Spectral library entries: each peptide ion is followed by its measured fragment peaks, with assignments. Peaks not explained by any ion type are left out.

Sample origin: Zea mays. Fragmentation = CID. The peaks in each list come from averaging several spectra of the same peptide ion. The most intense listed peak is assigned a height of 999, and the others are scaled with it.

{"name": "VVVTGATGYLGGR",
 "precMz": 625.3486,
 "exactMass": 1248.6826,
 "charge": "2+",
 "ions": [[199.140,97,"b2"],[399.258,90,"b4"],[517.273,70,"y11-18^2"],[622.322,388,"y6"],[723.367,395,"y7"],[724.362,127,"y7 iso1"],[794.403,350,"y8"],[851.422,825,"y9"],[934.452,79,"y10-18"],[935.438,101,"y10-17"],[952.470,999,"y10"],[1033.533,110,"y11-18"],[1051.539,745,"y11"]]}
Conf.: 99%